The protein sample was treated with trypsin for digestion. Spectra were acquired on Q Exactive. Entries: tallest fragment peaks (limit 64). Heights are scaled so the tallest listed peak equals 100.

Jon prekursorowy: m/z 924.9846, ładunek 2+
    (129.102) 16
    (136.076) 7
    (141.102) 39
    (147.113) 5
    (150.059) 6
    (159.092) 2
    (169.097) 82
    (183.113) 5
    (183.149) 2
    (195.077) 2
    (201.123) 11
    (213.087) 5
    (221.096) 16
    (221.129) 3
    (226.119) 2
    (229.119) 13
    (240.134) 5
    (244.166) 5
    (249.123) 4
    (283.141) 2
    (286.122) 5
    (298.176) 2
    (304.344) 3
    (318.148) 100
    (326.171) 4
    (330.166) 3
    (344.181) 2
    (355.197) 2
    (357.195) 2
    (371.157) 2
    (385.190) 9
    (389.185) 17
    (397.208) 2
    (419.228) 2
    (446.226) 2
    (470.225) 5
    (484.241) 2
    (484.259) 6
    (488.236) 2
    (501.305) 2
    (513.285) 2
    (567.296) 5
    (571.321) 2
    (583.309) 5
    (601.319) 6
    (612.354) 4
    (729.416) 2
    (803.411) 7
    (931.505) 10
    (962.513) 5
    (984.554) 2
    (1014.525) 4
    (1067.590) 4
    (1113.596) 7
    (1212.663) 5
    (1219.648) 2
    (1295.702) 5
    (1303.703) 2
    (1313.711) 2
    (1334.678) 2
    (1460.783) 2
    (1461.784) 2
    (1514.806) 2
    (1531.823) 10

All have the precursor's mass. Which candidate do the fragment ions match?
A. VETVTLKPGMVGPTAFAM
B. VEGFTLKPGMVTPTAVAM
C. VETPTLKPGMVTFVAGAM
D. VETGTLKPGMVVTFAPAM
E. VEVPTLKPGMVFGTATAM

D (VETGTLKPGMVVTFAPAM).

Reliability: 99%
Identified fragments:
mz,ion
141.102,internal AP-CO
150.059,y1
169.097,internal AP
201.123,a2
221.096,y2
221.129,internal TF-CO
229.119,b2
240.134,internal APA
249.123,internal TF
286.122,internal PGM
318.148,y3
330.166,b3
385.190,internal PGMV
389.185,y4
419.228,internal VTFA
470.225,b5-H2O
484.259,internal PGMVV
488.236,b5
583.309,b6-H2O
601.319,b6
729.416,b7
1014.525,b10
1113.596,b11
1212.663,b12
1295.702,b13-H2O
1313.711,b13
1460.783,b14
1461.784,b14+i
1514.806,b15-NH3
1531.823,b15